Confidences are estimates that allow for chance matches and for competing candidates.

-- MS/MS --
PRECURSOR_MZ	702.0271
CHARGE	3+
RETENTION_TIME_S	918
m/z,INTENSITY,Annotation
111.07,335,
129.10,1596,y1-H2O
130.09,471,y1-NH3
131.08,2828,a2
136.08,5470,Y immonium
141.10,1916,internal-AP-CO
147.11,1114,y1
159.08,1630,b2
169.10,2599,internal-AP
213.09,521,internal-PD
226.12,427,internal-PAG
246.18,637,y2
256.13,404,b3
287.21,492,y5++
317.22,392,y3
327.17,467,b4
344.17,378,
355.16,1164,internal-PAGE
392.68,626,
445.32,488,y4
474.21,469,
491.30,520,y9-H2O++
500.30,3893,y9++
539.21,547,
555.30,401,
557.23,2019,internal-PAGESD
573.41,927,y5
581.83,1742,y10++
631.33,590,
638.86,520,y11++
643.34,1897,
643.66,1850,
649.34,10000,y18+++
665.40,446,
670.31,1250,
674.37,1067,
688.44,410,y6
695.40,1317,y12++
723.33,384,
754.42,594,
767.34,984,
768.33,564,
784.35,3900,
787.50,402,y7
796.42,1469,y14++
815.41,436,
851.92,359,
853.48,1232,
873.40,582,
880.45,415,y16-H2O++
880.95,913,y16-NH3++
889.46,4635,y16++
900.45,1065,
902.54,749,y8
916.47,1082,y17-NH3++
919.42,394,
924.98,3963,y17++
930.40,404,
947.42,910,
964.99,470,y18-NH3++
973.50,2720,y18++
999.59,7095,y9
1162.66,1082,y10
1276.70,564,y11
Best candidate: SAPAGESDLNYPDVDKKAVK
Posterior probability: 0.99
Modifications: none
Elemental formula: C91H146N24O33
Calculated monoisotopic mass: 2103.0484 Da
Precursor error: +5.3 ppm
Cleavages seen: 16 of 19
Protein match: Acetyltransferase (SAMN02745219_01243, A0A1M6ELP2)
Position in protein: 425-444
Residues the ladder does not order: S1-A2, G5-E6, S7-D8

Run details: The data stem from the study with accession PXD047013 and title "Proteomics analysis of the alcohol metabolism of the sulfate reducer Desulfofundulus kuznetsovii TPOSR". The analysed material came from Desulfofundulus sp. TPOSR. enzyme=trypsin. Precursors were fragmented using HCD; instrument: Orbitrap Exploris 480.